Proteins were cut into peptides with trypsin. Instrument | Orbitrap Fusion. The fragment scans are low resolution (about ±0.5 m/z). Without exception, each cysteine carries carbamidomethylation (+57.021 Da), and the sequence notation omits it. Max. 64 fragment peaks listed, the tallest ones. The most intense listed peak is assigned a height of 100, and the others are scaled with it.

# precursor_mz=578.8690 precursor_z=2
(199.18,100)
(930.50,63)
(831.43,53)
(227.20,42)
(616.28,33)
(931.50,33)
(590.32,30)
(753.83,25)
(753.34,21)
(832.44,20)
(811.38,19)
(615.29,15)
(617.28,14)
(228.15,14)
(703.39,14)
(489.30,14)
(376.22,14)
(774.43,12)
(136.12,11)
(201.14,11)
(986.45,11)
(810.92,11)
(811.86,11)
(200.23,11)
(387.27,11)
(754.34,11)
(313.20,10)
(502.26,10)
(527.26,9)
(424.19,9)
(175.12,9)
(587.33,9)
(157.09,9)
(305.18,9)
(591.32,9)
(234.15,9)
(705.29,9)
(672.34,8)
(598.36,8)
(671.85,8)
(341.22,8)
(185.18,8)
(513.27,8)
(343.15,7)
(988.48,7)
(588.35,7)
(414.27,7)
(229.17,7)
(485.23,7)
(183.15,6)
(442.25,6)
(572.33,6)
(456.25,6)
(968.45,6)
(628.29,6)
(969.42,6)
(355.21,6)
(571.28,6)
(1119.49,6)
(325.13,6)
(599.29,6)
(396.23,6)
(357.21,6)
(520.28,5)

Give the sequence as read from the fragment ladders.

At charge 2+, a precursor m/z of 578.8690 gives a neutral mass of 1155.723 Da.

y ladder from the C-terminus, baseline water + proton = 19.018:
y2 234.15: +215.13 = a gap that could be K/Q + S, or N + T
y3 305.18: +71.03 = A
y4 376.22: +71.04 = A
y5 489.30: +113.08 = L/I
y6 590.32: +101.02 = T
y7 703.39: +113.07 = L/I
y8 774.43: +71.04 = A
y9 831.43: +57.00 = G
y10 930.50: +99.07 = V
Step from the last y ion to MH+: 226.23 = a gap that could be E + P, or L/I + L/I

Result: [226.23]VGALTLAA[215.13], incomplete where a mass is shown. L = Leu or Ile.

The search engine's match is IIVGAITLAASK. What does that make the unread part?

- II: calculated 226.168, observed 226.23
- SK: calculated 215.127, observed 215.13
Total: 1155.723 Da calculated, 1155.723 Da from the precursor.

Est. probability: 99%
Assignments: 199.18 -> a2, 930.50 -> y10, 831.43 -> y9, 227.20 -> b2, 931.50 -> y10 isotope, 590.32 -> y6, 832.44 -> y9 isotope, 703.39 -> y7, 489.30 -> y5, 376.22 -> y4, 774.43 -> y8, 305.18 -> y3, 591.32 -> y6 isotope, 234.15 -> y2, 513.27 -> y11-H2O(2+), 343.15 -> y7-H2O(2+), 572.33 -> y6-H2O, 355.21 -> a4